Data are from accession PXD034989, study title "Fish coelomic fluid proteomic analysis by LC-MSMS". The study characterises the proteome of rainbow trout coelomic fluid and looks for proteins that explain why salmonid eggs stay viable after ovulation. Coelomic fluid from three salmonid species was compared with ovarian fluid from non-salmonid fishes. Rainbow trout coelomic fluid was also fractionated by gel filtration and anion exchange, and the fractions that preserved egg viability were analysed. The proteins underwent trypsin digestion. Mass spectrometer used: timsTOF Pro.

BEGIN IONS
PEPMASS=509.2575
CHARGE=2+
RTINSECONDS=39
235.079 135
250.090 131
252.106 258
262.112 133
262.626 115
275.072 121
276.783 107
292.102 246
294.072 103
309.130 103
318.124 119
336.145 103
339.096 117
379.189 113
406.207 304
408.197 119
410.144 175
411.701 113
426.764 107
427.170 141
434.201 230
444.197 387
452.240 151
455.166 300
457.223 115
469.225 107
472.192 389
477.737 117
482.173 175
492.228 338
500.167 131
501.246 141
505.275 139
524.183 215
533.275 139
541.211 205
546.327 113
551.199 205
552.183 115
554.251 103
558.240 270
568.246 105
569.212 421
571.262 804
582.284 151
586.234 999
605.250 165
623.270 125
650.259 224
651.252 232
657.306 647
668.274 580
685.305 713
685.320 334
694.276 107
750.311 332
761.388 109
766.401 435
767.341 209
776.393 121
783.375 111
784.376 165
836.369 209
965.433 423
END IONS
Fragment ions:
546.327	y5
766.401	y7
452.240	y8^2+
252.106	b2
309.130	b3
472.192	b4
586.234	b5
685.305	b6
784.376	b7
235.079	b2-NH3
292.102	b3-NH3
455.166	b4-NH3
569.212	b5-NH3
668.274	b6-NH3
767.341	b7-NH3
444.197	a4
558.240	a5
657.306	a6
434.201	internal-GYNV
Putative peptide: NHGYNVVSK
Chance of being right: 99%
Next best: none close
Error: -3.4 ppm | Share of listed intensity explained: 46% | Bonds covered: 7 of 8 | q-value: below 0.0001 | Protein match: alpha-glucosidase (LOC113068422, A0A6P6MKX0) | Order not shown by the fragments: S8-K9